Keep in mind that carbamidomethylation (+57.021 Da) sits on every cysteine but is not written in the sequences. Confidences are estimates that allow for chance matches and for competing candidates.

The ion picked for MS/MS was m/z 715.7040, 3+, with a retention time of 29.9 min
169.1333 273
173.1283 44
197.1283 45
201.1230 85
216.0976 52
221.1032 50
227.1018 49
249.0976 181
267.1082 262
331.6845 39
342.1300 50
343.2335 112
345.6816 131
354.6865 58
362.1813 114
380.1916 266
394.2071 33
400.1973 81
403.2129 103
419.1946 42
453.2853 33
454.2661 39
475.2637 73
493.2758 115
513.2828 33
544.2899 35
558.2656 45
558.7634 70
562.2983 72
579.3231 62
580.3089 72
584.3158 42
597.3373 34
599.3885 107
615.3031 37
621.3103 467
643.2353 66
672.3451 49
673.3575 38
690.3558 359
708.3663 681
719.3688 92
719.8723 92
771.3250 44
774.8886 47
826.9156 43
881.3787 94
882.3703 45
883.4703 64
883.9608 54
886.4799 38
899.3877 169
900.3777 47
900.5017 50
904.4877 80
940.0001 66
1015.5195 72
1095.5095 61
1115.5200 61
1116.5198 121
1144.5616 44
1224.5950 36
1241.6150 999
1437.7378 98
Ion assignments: 343.2335 [y3 +PVK] | 599.3885 [y5 +KQ] | 1015.5195 [y8 +DWD] | 1144.5616 [y9 +E] | 1241.6150 [y10 +P] | 621.3103 [y10++] | 1437.7378 [y12 +PV] | 719.3688 [y12++] | 826.9156 [y14++ +SQ] | 940.0001 [y16++ +LL] | 267.1082 [b2 +EH] | 380.1916 [b3 +L] | 493.2758 [b4 +L] | 580.3089 [b5 +S] | 708.3663 [b6 +Q] | 354.6865 [b6++] | 403.2129 [b7++ +P] | 904.4877 [b8 +V] | 454.2661 [y4-NH3] | 1224.5950 [y10-NH3] | 774.8886 [y13-NH3++] | 249.0976 [b2-H2O] | 362.1813 [b3-H2O] | 475.2637 [b4-H2O] | 562.2983 [b5-H2O] | 690.3558 [b6-H2O] | 345.6816 [b6-H2O++] | 394.2071 [b7-H2O++] | 886.4799 [b8-H2O] | 169.1333 [int PV-CO] | 173.1283 [int LS-CO] | 197.1283 [int PV] | 201.1230 [int LS] | 216.0976 [int SQ] | 227.1018 [int PE] | 342.1300 [int PED] | 558.2656 [int WDKQ] | 643.2353 [int PEDWD] | 771.3250 [int PEDWDK] | 719.8723 [y12++ M+1]
Proposed peptide: EHLLSQPVPEDWDKQPVK (confidence 0.99)
PTMs: none
Molecular formula: C97H149N25O30
Precursor mass error: -0.0 ppm
Bonds covered: 11 of 17
From protein: Protein disulfide-isomerase (NEZAVI_LOCUS9495, A0A9P0HDX3)
Residues: 354-371

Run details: The sample derives from Nezara viridula. Sample details: material: salivary glands; sex and stage: mature female; extract: soluble protein extract, trypsin digest. Protease for the digest: trypsin. Measurements were performed with Q Exactive Plus as the instrument.